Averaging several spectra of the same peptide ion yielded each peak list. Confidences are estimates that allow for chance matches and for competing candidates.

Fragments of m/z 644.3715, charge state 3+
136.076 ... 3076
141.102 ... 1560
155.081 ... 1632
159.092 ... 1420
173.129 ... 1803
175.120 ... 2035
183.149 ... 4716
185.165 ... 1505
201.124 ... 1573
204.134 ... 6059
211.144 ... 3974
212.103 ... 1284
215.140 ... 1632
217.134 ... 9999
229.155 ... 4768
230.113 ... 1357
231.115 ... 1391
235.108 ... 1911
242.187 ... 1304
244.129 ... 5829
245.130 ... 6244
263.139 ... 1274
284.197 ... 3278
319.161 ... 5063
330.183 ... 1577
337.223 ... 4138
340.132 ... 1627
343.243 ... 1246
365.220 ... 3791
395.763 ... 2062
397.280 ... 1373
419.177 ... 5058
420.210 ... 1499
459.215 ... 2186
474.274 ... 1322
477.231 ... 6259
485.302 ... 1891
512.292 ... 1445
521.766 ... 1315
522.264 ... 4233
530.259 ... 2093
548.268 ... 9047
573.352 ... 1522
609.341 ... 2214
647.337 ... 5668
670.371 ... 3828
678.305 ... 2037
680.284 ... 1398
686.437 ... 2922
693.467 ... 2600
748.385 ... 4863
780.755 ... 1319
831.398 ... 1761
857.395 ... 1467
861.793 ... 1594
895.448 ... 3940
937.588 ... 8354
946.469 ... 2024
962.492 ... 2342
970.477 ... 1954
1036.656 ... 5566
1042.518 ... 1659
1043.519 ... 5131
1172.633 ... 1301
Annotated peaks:
204.134: y2 +GK
319.161: y3 +N[Deamidated]
420.210: y4 +T
477.231: y5 +G
548.268: y6 +A
647.337: y7 +V
748.385: y8 +T
895.448: y9 +F
284.197: b3 +LGI
397.280: b4 +L
693.467: b7 +KPA
395.763: b8^2 +P
937.588: b9 +F
1036.656: b10 +V
230.113: y5-H2O^2
530.259: y6-H2O
512.292: int. PAPFV
Suggested sequence: LGILKPAPFVFTVAGTN[Deamidated]GK (0.99)
Calculated monoisotopic mass: 1930.0928 Da; Matched intensity: 37%; Residues the ladder does not order: L1-I3, K5-A7, G18-K19

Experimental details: Sample species: Escherichia coli. Fragmentation | HCD.